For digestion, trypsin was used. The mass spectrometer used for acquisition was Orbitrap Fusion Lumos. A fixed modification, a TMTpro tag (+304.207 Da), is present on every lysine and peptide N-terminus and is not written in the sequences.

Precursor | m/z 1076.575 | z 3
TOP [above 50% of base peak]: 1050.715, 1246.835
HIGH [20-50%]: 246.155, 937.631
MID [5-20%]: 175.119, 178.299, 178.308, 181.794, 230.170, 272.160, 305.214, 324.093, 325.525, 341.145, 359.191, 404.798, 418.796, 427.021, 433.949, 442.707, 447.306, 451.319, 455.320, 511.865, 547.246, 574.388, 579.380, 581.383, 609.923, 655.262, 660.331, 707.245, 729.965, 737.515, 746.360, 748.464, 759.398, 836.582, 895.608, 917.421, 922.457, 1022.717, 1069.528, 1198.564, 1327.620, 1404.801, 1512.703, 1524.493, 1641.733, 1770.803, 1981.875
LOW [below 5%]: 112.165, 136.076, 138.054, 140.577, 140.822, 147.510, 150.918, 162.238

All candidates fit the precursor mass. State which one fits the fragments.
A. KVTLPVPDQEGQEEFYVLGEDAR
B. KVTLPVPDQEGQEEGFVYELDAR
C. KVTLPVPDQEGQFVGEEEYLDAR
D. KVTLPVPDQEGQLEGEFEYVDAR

A. Ion matches (b and y): 20 for A, 16 for B, 14 for C and 14 for D.

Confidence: high
Annotation:
- y1, 175.119
- y2, 246.155
- y5, 547.246
- y6, 660.331
- y7, 759.398
- y8, 922.457
- y9, 1069.528
- y10, 1198.564
- y11, 1327.620
- y13, 1512.703
- y14, 1641.733
- y17, 1981.875
- b1, 737.515
- b2, 836.582
- b2++, 418.796
- b3, 937.631
- b4, 1050.715
- b5++, 574.388
- b6, 1246.835
- b8++, 729.965
- a4, 1022.717
- int(PDQ), 341.145
- immonium Y, 136.076
- whole tag, 305.214